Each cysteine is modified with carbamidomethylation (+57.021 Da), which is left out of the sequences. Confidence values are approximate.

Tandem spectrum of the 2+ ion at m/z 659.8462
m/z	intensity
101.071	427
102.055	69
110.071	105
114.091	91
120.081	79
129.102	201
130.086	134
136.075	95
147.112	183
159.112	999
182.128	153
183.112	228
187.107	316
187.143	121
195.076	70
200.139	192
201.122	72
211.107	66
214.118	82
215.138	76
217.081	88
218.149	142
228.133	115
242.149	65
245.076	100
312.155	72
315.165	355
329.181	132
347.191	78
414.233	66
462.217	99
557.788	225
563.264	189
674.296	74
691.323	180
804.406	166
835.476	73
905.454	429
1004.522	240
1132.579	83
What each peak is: 159.112 = a2+ | 905.454 = y8+ | 101.071 = imm Q | 315.165 = b3+ | 187.107 = b2+ | 1004.522 = y9+ | 557.788 = y10-H2O++ | 129.102 = y1-H2O+ | 200.139 = y2-H2O+ | 563.264 = y5+ | 147.112 = y1+ | 691.323 = y6+ | 804.406 = y7+ | 218.149 = y2+ | 130.086 = y1-NH3+ | 329.181 = y3-H2O+ | 187.143 = internal TL-CO | 228.133 = internal VQ | 245.076 = internal DE | 462.217 = y4+ | 217.081 = internal TD | 1132.579 = y10+ | 347.191 = y3+ | 215.138 = internal TL | 674.296 = y6-NH3+ | 201.122 = y2-NH3+ | 102.055 = imm E | 414.233 = b4+ | 242.149 = internal LQ
Top hit: SVQVTLQTDEAK
Est. probability: 99%
Alternatives: n/a
Modifications: none
Chemical formula: C55H95N15O22
Monoisotopic mass: 1317.6776 Da
Precursor mass error: +0.2 ppm
Protein's organism: Brugia malayi
Precursor neutral mass: 1317.678 Da

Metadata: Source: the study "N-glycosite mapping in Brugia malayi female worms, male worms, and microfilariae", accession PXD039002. Species: Brugia malayi. Sample conditions: material: microfilariae; time: microfilariae; treatment: PNGase F deglycosylation in 18O water; extract: total tryptic peptides (no enrichment). The digest was prepared with trypsin. Fragmentation was carried out by HCD, with Q Exactive as the instrument.